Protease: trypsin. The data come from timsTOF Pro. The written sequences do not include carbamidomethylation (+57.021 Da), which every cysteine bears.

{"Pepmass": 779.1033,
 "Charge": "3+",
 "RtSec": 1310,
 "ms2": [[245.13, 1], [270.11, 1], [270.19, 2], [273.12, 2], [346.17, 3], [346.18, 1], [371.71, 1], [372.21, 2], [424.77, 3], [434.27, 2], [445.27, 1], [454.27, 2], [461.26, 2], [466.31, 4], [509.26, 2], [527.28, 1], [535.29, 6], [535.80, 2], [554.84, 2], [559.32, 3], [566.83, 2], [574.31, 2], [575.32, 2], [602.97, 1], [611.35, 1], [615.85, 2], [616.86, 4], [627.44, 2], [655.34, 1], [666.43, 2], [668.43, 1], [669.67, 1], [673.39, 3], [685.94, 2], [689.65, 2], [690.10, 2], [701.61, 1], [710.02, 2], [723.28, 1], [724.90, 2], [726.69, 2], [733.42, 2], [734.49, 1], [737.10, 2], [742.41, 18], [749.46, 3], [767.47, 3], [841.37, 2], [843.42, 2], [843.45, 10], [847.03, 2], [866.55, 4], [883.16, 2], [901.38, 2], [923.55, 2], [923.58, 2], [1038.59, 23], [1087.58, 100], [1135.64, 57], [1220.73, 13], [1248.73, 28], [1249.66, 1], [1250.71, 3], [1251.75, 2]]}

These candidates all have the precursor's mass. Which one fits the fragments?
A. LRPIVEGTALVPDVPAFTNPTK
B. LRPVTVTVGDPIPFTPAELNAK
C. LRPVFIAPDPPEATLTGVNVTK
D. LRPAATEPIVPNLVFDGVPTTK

Candidate B. b and y ions with a match: 1 for A, 16 for B, 2 for C and 1 for D.

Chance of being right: 99%
What each peak is:
445.27 → y4+
574.31 → y5+
742.41 → y7+
371.71 → y7++
843.45 → y8+
1087.58 → y10+
270.19 → b2+
466.31 → b4+
666.43 → b6+
767.47 → b7+
866.55 → b8+
923.58 → b9+
1038.59 → b10+
1135.64 → b11+
1248.73 → b12+
673.39 → b13++
535.29 → y10-H2O++
749.46 → b7-H2O+
424.77 → b8-H2O++
559.32 → b11-H2O++
615.85 → b12-H2O++
1220.73 → a12+
245.13 → PF internal
270.11 → GDP internal
346.18 → PFT internal